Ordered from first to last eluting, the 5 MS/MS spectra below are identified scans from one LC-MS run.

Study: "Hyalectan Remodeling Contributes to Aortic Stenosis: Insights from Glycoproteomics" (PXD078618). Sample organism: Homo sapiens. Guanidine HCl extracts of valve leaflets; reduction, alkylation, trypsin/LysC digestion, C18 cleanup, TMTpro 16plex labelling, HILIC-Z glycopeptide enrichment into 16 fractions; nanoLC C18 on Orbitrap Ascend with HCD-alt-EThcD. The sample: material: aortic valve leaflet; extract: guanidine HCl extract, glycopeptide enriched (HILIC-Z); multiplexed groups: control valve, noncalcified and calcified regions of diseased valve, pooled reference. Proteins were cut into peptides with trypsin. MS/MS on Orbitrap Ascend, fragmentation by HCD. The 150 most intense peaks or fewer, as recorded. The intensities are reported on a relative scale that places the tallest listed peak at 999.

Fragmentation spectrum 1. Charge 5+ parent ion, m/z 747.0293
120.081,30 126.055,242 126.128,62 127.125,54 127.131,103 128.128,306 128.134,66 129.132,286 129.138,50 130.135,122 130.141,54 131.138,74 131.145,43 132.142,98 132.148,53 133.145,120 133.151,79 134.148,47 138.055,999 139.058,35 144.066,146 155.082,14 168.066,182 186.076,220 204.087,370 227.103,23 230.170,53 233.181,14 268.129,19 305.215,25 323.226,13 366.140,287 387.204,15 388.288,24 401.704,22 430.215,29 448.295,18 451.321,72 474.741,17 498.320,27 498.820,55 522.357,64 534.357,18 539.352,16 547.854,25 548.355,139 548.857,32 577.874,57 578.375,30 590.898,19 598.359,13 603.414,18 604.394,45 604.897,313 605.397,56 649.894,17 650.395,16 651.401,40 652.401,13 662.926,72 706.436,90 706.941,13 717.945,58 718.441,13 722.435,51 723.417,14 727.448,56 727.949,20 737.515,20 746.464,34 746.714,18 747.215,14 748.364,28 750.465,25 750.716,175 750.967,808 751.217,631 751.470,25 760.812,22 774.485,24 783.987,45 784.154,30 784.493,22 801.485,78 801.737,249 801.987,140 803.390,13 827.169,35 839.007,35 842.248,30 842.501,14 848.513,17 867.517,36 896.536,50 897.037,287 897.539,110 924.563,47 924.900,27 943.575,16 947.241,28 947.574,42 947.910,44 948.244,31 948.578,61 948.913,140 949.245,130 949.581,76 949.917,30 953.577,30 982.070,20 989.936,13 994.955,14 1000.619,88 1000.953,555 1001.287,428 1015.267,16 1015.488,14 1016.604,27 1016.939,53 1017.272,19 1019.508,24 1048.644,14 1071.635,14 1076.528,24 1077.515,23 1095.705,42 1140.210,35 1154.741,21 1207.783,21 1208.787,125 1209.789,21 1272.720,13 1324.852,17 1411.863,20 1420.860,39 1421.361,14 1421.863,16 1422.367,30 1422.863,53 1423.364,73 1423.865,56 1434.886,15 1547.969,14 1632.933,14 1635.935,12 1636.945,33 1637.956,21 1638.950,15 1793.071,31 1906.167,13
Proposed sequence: (tmtpro)-K(tmtpro)SATVIPEIEGIK(tmtpro)AEAK(tmtpro), carrying O-linked sugar of composition HexNAc2Hex2 (+730.264 Da) at an undetermined site
Match confidence: high
Labelled peaks:
ion	m/z
reporter	126.128
reporter	127.125
reporter	127.131
reporter	128.128
reporter	128.134
reporter	129.132
reporter	129.138
reporter	130.135
reporter	130.141
reporter	131.138
reporter	131.145
reporter	132.142
reporter	132.148
reporter	133.145
reporter	133.151
reporter	134.148
HexNAc fragment	138.055
HexNAc fragment isotope	139.058
HexNAc fragment	144.066
HexNAc-2H2O	168.066
HexNAc-H2O	186.076
HexNAc	204.087
internal PE	227.103
tag ion	305.215
HexHexNAc	366.140
b3(2+)	448.295
y1	451.321
b4(2+)	498.820
y2	522.357
b5-H2O(2+)	539.352
b5(2+)	548.355
b5(2+) isotope	548.857
y5(2+)	577.874
y5(2+) isotope	578.375
y11(3+)	598.359
internal GIK(tmtpro)	603.414
b6(2+)	604.897
b6(2+) isotope	605.397
y3	651.401
y3 isotope	652.401
y7(2+)	662.926
b8(2+)	717.945
b8(2+) isotope	718.441
y4	722.435
y8(2+)	727.448
y8(2+) isotope	727.949
b1	737.515
Y0(4+)	750.967
Y0(4+) isotope	751.217
Y0(4+) 2nd isotope	751.470
b9(2+)	774.485
y9(2+)	783.987
b14(3+)	784.154
b14(3+) isotope	784.493
Y1(4+)	801.737
Y1(4+) isotope	801.987
b15(3+)	827.169
b10(2+)	839.007
y10(2+)	848.513
b11(2+)	867.517
y11(2+)	897.037
y11(2+) isotope	897.539
y12(2+)	953.577
Y0(3+)	1000.953
Y0(3+) isotope	1001.287
b5	1095.705
b13(2+)	1140.210
y5	1154.741
b6	1208.787
b6 isotope	1209.789
y7	1324.852
b8	1434.886
b9	1547.969
y11	1793.071
y12	1906.167

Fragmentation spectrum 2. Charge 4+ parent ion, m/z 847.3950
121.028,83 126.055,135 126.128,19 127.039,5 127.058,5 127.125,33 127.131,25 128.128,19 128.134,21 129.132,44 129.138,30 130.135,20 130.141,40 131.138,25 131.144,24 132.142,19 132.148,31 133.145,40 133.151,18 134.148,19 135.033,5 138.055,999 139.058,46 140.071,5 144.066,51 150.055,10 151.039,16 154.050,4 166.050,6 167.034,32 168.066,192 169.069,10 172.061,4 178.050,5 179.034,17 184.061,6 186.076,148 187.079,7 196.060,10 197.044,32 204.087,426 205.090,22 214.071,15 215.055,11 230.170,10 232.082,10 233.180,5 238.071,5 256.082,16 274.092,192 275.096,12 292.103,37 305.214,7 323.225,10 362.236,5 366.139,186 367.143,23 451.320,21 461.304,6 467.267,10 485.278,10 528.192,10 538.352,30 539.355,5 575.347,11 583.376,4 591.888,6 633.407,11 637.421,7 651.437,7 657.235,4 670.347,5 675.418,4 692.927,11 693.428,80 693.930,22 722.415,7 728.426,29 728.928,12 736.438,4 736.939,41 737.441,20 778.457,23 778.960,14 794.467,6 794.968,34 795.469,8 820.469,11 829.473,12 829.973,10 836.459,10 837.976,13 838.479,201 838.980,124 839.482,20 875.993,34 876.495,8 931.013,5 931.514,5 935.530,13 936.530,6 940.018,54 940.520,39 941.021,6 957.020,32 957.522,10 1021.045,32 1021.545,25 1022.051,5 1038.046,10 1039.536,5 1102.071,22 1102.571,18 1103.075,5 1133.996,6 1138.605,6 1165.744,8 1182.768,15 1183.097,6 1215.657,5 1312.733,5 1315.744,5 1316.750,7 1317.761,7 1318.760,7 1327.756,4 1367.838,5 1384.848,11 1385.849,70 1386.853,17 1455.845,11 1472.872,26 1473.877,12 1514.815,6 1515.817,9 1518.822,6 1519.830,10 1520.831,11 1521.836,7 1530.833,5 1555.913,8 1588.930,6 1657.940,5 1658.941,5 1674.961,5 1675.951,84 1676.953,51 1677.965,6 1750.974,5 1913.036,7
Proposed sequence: (tmtpro)-GVNFN(HexNAc4Hex5NeuAc1)VSK(tmtpro)
Match confidence: high
Labelled peaks:
ion	m/z
reporter	126.128
reporter	127.125
reporter	127.131
reporter	128.128
reporter	128.134
reporter	129.132
reporter	129.138
reporter	130.135
reporter	130.141
reporter	131.138
reporter	131.144
reporter	132.142
reporter	132.148
reporter	133.145
reporter	133.151
reporter	134.148
HexNAc fragment	138.055
HexNAc fragment isotope	139.058
HexNAc fragment	144.066
HexNAc-2H2O	168.066
HexNAc-2H2O isotope	169.069
HexNAc-H2O	186.076
HexNAc-H2O isotope	187.079
HexNAc	204.087
HexNAc isotope	205.090
NeuAc-H2O	274.092
NeuAc-H2O isotope	275.096
NeuAc	292.103
tag ion	305.214
HexHexNAc	366.139
HexHexNAc isotope	367.143
y1	451.320
y2	538.352
y2 isotope	539.355
b3	575.347
Y0(2+)	736.939
Y0(2+) isotope	737.441
Y1(2+)	838.479
Y1(2+) isotope	838.980
Y1(2+) 2nd isotope	839.482
b6	935.530
b6 isotope	936.530
Y2(2+)	940.018
Y2(2+) isotope	940.520
Y2(2+) 2nd isotope	941.021
Y3(2+)	1021.045
Y3(2+) isotope	1021.545
Y3(2+) 2nd isotope	1022.051
Y4(2+)	1102.071
Y4(2+) isotope	1102.571
Y4(2+) 2nd isotope	1103.075
Y0	1472.872
Y0 isotope	1473.877
Y1	1675.951
Y1 isotope	1676.953
Y1 2nd isotope	1677.965

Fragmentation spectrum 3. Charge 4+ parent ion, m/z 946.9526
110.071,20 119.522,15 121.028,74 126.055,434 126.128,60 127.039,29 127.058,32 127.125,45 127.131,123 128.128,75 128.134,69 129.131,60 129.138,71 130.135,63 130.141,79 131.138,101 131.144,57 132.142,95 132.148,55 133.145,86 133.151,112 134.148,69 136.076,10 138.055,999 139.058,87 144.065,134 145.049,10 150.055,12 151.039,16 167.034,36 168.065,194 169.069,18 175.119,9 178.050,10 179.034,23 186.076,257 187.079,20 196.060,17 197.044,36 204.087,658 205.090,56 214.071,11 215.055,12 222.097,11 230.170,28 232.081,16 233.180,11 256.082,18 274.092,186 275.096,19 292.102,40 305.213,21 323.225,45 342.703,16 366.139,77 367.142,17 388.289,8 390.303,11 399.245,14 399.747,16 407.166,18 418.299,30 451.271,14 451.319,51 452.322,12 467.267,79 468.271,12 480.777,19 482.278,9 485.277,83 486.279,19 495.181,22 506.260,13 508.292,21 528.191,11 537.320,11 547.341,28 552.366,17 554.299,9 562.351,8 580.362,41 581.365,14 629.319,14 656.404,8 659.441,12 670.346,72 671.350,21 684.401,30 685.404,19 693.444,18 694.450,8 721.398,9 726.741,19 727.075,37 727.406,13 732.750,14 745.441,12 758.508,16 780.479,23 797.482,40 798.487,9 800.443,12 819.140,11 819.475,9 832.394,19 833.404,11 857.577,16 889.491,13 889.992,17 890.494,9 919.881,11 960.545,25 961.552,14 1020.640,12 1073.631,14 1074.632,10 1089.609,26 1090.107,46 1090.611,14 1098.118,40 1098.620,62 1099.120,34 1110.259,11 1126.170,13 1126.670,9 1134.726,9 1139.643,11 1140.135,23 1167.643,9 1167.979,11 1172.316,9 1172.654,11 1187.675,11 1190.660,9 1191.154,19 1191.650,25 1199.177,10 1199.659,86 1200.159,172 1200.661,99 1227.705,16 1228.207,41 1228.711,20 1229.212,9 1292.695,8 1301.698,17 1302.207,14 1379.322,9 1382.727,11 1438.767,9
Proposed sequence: (tmtpro)-LEHLYLNN(HexNAc4Hex3NeuAc1)NSIEK(tmtpro)
Match confidence: high
Labelled peaks:
ion	m/z
imm. H	110.071
reporter	126.128
reporter	127.125
reporter	127.131
reporter	128.128
reporter	128.134
reporter	129.131
reporter	129.138
reporter	130.135
reporter	130.141
reporter	131.138
reporter	131.144
reporter	132.142
reporter	132.148
reporter	133.145
reporter	133.151
reporter	134.148
imm. Y	136.076
HexNAc fragment	138.055
HexNAc fragment isotope	139.058
HexNAc fragment	144.065
HexNAc-2H2O	168.065
HexNAc-2H2O isotope	169.069
HexNAc-H2O	186.076
HexNAc-H2O isotope	187.079
HexNAc	204.087
HexNAc isotope	205.090
NeuAc-H2O	274.092
NeuAc-H2O isotope	275.096
NeuAc	292.102
tag ion	305.213
b3(2+)	342.703
HexHexNAc	366.139
HexHexNAc isotope	367.142
a1	390.303
b4(2+)	399.245
b1	418.299
y1	451.319
y1 isotope	452.322
b5(2+)	480.777
Hex2HexNAc	528.191
b6(2+)	537.320
b2	547.341
y2-H2O	562.351
y2	580.362
y2 isotope	581.365
b3	684.401
b3 isotope	685.404
y3	693.444
y3 isotope	694.450
y4	780.479
b4	797.482
b4 isotope	798.487
b5	960.545
b5 isotope	961.552
b6	1073.631
b6 isotope	1074.632
Y0(2+)	1098.118
Y0(2+) isotope	1098.620
Y0(2+) 2nd isotope	1099.120
b7	1187.675
Y1(2+)	1199.659
Y1(2+) isotope	1200.159
Y1(2+) 2nd isotope	1200.661

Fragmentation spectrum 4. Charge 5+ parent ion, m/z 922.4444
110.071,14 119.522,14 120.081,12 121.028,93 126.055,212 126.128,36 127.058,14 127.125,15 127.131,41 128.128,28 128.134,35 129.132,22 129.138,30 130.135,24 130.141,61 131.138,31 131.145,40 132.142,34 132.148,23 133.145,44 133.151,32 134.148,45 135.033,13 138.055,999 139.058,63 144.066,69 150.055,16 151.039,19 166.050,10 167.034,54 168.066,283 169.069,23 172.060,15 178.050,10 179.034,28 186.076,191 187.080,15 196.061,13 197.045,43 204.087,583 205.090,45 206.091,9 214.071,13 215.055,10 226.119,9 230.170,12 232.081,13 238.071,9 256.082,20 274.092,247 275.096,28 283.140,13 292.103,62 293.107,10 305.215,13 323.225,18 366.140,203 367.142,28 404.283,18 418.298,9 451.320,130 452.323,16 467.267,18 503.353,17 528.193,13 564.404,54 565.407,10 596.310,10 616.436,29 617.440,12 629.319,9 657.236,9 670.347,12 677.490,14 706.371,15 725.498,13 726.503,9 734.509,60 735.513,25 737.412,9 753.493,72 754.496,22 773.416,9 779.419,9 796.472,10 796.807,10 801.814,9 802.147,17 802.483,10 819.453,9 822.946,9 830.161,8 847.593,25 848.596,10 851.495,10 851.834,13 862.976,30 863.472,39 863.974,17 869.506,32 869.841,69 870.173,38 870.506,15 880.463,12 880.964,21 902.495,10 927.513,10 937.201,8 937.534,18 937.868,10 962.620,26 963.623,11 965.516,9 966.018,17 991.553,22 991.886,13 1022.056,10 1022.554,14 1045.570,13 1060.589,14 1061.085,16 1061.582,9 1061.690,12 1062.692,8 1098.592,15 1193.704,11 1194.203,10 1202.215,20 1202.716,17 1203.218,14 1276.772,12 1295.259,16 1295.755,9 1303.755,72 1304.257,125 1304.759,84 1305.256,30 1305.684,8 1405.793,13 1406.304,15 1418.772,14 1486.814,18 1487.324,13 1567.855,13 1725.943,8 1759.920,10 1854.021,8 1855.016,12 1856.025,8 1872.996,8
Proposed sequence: (tmtpro)-VVLHPN(HexNAc4Hex5NeuAc2)YSQVDIGLIK(tmtpro)
Match confidence: high
Labelled peaks:
ion	m/z
imm. H	110.071
reporter	126.128
reporter	127.125
reporter	127.131
reporter	128.128
reporter	128.134
reporter	129.132
reporter	129.138
reporter	130.135
reporter	130.141
reporter	131.138
reporter	131.145
reporter	132.142
reporter	132.148
reporter	133.145
reporter	133.151
reporter	134.148
HexNAc fragment	138.055
HexNAc fragment isotope	139.058
HexNAc fragment	144.066
HexNAc-2H2O	168.066
HexNAc-2H2O isotope	169.069
HexNAc-H2O	186.076
HexNAc-H2O isotope	187.080
HexNAc	204.087
HexNAc isotope	205.090
HexNAc 2nd isotope	206.091
NeuAc-H2O	274.092
NeuAc-H2O isotope	275.096
NeuAc	292.103
NeuAc isotope	293.107
tag ion	305.215
HexHexNAc	366.140
HexHexNAc isotope	367.142
b1	404.283
y1	451.320
y1 isotope	452.323
b2	503.353
Hex2HexNAc	528.193
y2	564.404
y2 isotope	565.407
b3	616.436
b3 isotope	617.440
y3	677.490
a4	725.498
a4 isotope	726.503
y4	734.509
y4 isotope	735.513
b4	753.493
b4 isotope	754.496
y5	847.593
y5 isotope	848.596
Y1(3+)	869.506
Y1(3+) isotope	869.841
Y1(3+) 2nd isotope	870.173
Y1(3+) 3rd isotope	870.506
y6	962.620
y6 isotope	963.623
y7	1061.690
y7 isotope	1062.692
Y0(2+)	1202.215
Y0(2+) isotope	1202.716
Y0(2+) 2nd isotope	1203.218
y9	1276.772
Y1(2+)	1303.755
Y1(2+) isotope	1304.257
Y1(2+) 2nd isotope	1304.759
Y1(2+) 3rd isotope	1305.256

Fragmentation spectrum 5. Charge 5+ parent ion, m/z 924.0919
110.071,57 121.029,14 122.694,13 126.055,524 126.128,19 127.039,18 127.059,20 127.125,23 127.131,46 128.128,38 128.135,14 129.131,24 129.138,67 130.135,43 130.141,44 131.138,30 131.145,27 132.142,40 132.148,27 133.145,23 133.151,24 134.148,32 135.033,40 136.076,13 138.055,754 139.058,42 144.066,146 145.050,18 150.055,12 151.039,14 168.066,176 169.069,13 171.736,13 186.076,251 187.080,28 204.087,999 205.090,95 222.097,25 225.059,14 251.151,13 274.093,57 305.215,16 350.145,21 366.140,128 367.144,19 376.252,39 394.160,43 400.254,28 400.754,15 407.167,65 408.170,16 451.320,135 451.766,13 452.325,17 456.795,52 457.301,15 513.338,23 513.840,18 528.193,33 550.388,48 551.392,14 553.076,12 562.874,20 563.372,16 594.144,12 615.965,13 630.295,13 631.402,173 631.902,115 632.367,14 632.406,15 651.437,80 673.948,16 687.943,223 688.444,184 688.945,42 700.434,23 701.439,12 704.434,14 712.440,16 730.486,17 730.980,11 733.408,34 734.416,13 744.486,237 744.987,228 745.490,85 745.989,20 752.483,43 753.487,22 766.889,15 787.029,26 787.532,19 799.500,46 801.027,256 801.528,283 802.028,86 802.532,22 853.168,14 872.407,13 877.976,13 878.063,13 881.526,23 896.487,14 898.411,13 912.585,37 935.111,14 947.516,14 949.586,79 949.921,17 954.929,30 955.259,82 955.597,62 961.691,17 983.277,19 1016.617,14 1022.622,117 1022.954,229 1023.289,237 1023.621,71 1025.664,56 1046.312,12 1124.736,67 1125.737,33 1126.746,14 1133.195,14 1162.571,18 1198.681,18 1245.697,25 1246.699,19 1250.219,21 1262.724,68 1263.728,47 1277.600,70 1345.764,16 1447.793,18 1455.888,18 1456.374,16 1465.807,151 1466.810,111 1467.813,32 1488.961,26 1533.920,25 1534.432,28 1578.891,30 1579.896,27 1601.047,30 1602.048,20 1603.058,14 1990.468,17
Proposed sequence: (tmtpro)-APLGGVILVHLIIPGLNETTVK(tmtpro) with an N-glycan of about 1753 Da, composition not settled, taking the precursor as the M+1 isotope peak
Match confidence: high
Labelled peaks:
ion	m/z
imm. H	110.071
reporter	126.128
reporter	127.125
reporter	127.131
reporter	128.128
reporter	128.135
reporter	129.131
reporter	129.138
reporter	130.135
reporter	130.141
reporter	131.138
reporter	131.145
reporter	132.142
reporter	132.148
reporter	133.145
reporter	133.151
reporter	134.148
HexNAc fragment	138.055
HexNAc fragment isotope	139.058
HexNAc fragment	144.066
HexNAc-2H2O	168.066
HexNAc-2H2O isotope	169.069
HexNAc-H2O	186.076
HexNAc-H2O isotope	187.080
HexNAc	204.087
HexNAc isotope	205.090
internal HL	251.151
tag ion	305.215
HexHexNAc	366.140
HexHexNAc isotope	367.144
b1	376.252
y1	451.320
y1 isotope	452.325
Hex2HexNAc	528.193
y2	550.388
y2 isotope	551.392
b10(2+)	631.402
b10(2+) isotope	631.902
b10(2+) 2nd isotope	632.406
y3	651.437
b11(2+)	687.943
b11(2+) isotope	688.444
b11(2+) 2nd isotope	688.945
b5	700.434
b5 isotope	701.439
b12(2+)	744.486
b12(2+) isotope	744.987
b12(2+) 2nd isotope	745.490
b12(2+) 3rd isotope	745.989
y4	752.483
y4 isotope	753.487
b6	799.500
b13(2+)	801.027
b13(2+) isotope	801.528
b13(2+) 2nd isotope	802.028
b13(2+) 3rd isotope	802.532
b15(2+)	878.063
y5	881.526
b7	912.585
Y0(3+)	954.929
Y0(3+) isotope	955.259
Y0(3+) 2nd isotope	955.597
Y1(3+)	1022.622
Y1(3+) isotope	1022.954
Y1(3+) 2nd isotope	1023.289
Y1(3+) 3rd isotope	1023.621
b8	1025.664
b9	1124.736
b9 isotope	1125.737
b9 2nd isotope	1126.746
y9-NH3	1245.697
y9-NH3 isotope	1246.699
y9	1262.724
y9 isotope	1263.728
b13	1601.047
b13 isotope	1602.048
b13 2nd isotope	1603.058